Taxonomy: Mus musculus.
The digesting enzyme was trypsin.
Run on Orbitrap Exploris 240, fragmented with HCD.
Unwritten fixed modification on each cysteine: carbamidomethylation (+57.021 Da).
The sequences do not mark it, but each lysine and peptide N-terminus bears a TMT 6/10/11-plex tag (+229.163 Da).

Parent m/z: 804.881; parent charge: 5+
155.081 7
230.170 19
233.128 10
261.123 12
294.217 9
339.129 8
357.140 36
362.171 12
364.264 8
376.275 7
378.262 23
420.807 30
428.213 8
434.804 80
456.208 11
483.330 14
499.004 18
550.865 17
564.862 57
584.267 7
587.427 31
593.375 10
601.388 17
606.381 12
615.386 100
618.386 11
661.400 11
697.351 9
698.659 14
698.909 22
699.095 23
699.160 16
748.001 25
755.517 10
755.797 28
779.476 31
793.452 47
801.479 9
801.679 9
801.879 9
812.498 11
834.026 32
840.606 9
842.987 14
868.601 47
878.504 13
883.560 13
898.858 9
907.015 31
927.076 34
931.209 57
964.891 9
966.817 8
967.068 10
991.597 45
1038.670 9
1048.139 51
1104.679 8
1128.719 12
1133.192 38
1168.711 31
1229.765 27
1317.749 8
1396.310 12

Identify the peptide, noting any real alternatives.
KPALPYTPGSDVAGIIESVGDKVSAFKK - 0.99

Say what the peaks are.
155.081 internal PG; 230.170 intact tag; 233.128 internal PY-CO; 261.123 internal PY; 294.217 b1²⁺; 357.140 internal PGSD; 362.171 internal PYT; 376.275 y1; 378.262 b3²⁺; 434.804 b4²⁺; 456.208 internal PGSDV; 483.330 b5²⁺; 499.004 y7³⁺; 564.862 b6²⁺; 587.427 b1; 606.381 b7-H2O²⁺; 615.386 b7²⁺; 618.386 y11³⁺; 661.400 y12³⁺; 699.095 y13³⁺; 748.001 y7²⁺; 755.517 b3; 755.797 y15³⁺; 779.476 y16³⁺; 793.452 b11²⁺; 801.479 prec-NH3⁵⁺; 801.679 prec-NH3⁵⁺ M+1; 801.879 prec-NH3⁵⁺ M+2; 812.498 y17³⁺; 834.026 y9²⁺; 840.606 a4; 842.987 b12²⁺; 868.601 b4; 878.504 b13²⁺; 883.560 y10²⁺; 898.858 y20³⁺; 907.015 b14²⁺; 927.076 y11²⁺; 931.209 y21³⁺; 964.891 y22³⁺; 991.597 y12²⁺; 1038.670 y5; 1048.139 y13²⁺; 1104.679 y14²⁺; 1128.719 b6; 1133.192 y15²⁺; 1168.711 y16²⁺; 1229.765 b7; 1396.310 y21²⁺

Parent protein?
Quinone oxidoreductase (Cryz, P47199), residues 62 to 89.

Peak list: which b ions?
b1, b3, b4, b5, b6, b7, b11, b12, b13 and b14.

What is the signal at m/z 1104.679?
You are looking at y14²⁺ at m/z 1104.679, which corresponds to the last 14 residues (IIESVGDKVSAFKK), charge 2+.

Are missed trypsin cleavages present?
The enzyme failed to cut after K22 and K27, giving a count of 2.